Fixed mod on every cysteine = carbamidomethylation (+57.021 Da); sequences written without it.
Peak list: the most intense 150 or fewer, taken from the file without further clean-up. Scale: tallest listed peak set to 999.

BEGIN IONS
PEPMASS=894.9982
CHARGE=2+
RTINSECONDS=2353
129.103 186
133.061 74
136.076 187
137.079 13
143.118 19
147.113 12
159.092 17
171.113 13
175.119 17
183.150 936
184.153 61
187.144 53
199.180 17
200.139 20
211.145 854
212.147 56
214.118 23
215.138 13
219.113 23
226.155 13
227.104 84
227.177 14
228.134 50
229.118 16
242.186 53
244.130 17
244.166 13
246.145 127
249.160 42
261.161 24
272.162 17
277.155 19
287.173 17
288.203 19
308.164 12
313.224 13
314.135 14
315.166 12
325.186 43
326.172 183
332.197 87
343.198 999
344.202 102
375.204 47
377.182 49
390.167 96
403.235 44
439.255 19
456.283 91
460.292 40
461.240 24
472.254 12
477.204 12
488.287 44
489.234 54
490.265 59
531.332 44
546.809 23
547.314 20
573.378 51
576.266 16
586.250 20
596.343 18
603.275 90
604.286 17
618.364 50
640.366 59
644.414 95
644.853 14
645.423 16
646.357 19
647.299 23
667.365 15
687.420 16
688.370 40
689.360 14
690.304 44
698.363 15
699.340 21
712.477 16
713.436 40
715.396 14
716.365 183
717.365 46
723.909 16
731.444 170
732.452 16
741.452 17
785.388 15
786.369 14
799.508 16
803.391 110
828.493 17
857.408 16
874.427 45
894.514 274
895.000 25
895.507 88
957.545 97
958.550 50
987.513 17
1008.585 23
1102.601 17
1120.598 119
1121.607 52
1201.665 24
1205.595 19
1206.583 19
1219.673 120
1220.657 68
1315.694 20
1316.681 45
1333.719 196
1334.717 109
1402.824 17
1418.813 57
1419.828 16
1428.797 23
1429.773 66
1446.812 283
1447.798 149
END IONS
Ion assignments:
133.061: y1
246.145: y2
343.198: y3
456.283: y4
242.186: b2
313.224: b3
460.292: b4
573.378: b5
644.414: b6
731.444: b7
828.493: b8
957.545: b9
1120.598: b10
1219.673: b11
1333.719: b12
667.365: b12²⁺
1446.812: b13
723.909: b13²⁺
228.134: y2-H2O
229.118: y2-NH3
325.186: y3-H2O
326.172: y3-NH3
439.255: y4-NH3
713.436: b7-H2O
1102.601: b10-H2O
1201.665: b11-H2O
1315.694: b12-H2O
1316.681: b12-NH3
1428.797: b13-H2O
1429.773: b13-NH3
715.396: b13-NH3²⁺
1418.813: a13
895.000: precursor²⁺
183.150: int LP-CO
200.139: int KA
211.145: int LP
214.118: int VN
219.113: int AF
227.104: int PE
261.161: int FL
272.162: int LAS
314.135: int SPE
332.197: int AFL
377.182: int YVN
390.167: int PEY
403.235: int AFLA
489.234: int PEYV
490.265: int YVNL
603.275: int PEYVN
716.365: int PEYVNL
136.076: immonium Y
137.079: immonium Y+i
184.153: int LP-CO+i
212.147: int LP+i
344.202: y3+i
645.423: b6+i
717.365: int PEYVNL+i
732.452: b7+i
958.550: b9+i
1121.607: b10+i
1334.717: b12+i
1419.828: a13+i
Call: LKAFLASPEYVNLPIN
Confidence in the match: secure, 99%
Mods: none; Elemental formula: C85H133N19O23; Backbone bonds with an ion: 14 of 15; From protein: Glutathione S-transferase P (GSTP1, P09211); Residues: 190-205; Protein's organism: Homo sapiens; Peptide ends: one end was not made by the enzyme

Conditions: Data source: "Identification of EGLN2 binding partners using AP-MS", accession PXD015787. In terms of species, the sample is from Homo sapiens. Sample conditions: material: cell lysate GST pull-down; extract: GST affinity purification, tryptic peptides. Cleavage enzyme: trypsin. Mass spectrometer: Q Exactive. Fragmentation method: HCD.